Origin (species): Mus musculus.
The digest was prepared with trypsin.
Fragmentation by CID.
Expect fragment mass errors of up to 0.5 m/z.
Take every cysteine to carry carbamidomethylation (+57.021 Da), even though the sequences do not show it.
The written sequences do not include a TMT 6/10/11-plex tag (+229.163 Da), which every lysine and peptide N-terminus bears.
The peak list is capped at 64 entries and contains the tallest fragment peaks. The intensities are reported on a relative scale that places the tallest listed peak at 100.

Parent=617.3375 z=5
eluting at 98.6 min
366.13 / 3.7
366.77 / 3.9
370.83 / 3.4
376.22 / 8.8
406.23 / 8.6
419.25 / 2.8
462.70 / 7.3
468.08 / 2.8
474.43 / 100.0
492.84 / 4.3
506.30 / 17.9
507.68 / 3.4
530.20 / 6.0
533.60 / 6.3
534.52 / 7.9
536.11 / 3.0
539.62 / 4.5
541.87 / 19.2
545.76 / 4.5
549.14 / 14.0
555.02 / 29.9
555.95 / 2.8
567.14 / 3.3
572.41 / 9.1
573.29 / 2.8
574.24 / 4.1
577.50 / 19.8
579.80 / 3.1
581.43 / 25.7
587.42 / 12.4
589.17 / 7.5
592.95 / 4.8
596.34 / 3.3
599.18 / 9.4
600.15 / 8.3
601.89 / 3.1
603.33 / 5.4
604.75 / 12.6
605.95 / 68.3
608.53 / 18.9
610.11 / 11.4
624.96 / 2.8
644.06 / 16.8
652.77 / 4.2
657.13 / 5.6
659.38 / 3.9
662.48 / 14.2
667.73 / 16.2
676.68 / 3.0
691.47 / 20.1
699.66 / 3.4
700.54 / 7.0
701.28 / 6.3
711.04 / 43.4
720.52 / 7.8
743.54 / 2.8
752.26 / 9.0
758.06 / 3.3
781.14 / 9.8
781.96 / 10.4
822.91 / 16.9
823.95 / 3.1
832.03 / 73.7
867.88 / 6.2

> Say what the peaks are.
376.22: y1
406.23: y5^2+
506.30: y7^2+
541.87: y8^2+
577.50: y9^2+
605.95: y10^2+
662.48: y11^2+
711.04: y12^2+
474.43: y12^3+
832.03: b12^2+
822.91: b12-H2O^2+
581.43: a3

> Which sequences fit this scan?
EIHDLFLSFDDTPLGAASLAQVHK, secure

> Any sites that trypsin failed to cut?
There are none.